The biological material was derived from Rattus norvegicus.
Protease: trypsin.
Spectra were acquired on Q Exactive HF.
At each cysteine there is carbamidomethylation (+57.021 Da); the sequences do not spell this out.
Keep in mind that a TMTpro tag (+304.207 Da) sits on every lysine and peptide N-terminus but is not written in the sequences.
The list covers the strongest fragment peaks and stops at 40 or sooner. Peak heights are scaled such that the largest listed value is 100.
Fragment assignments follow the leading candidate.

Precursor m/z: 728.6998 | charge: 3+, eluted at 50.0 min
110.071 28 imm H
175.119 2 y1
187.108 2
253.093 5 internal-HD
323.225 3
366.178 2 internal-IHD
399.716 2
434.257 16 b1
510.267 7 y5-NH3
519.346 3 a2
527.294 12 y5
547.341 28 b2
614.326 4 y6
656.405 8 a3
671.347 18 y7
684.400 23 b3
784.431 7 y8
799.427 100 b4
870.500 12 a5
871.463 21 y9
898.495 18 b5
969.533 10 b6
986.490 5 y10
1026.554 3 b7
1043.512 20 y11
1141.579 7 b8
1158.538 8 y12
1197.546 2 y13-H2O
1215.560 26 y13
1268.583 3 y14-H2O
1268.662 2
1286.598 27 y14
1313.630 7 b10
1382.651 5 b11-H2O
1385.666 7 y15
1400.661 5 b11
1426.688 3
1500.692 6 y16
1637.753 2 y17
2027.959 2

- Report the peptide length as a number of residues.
  19 amino acid residues.

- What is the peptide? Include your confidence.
  EIHDVAGDGDSLGSPGPTR
Match probability: 99%
Other candidates: none

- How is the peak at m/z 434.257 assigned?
  At m/z 434.257 the ion is b1, which denotes the first residue (E), charge 1+.

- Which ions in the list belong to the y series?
  y1, y5, y6, y7, y8, y9, y10, y11, y12, y13, y14, y15, y16 and y17.

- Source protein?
  Centrosomal protein 170B (Cep170b, D4A1G8), residues 1328 to 1346; it is shared, with other genes numbering 1.